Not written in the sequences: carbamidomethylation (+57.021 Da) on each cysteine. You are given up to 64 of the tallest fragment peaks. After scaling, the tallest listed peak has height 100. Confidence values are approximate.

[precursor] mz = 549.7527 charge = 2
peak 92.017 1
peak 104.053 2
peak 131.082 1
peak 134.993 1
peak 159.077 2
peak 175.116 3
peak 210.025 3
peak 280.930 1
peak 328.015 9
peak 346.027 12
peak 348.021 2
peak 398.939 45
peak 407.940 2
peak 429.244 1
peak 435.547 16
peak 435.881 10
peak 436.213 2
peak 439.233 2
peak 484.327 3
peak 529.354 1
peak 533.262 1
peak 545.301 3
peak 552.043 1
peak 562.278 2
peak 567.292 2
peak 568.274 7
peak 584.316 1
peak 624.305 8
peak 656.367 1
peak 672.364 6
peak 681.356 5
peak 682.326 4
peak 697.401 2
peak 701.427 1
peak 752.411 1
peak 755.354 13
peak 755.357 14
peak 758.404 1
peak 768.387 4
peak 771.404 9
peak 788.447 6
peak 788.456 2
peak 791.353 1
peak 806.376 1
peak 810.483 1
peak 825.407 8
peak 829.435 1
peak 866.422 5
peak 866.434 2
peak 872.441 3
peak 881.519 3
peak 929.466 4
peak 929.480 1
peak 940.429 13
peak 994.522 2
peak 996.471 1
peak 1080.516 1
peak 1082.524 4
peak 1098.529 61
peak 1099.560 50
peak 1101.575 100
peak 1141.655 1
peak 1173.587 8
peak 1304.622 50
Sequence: GTDGSLEYTR, high, 90%
Modified residues: none
Formula: C45H71N13O19
Mass error: -7.3 ppm
Intensity explained: 8%
Bonds covered: 7 of 9
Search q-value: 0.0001
Annotation: 131.082 (a2), 159.077 (b2), 175.116 (y1), 439.233 (y3), 568.274 (y4), 681.356 (y5), 768.387 (y6), 825.407 (y7), 940.429 (y8)

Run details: Taxonomy: Pseudomonas fluorescens. The sample: material: cells; medium: BHI broth; time: 24 h growth; extract: whole-cell lysate, tryptic digest. Digestion: trypsin. The peptides were measured on TripleTOF 6600.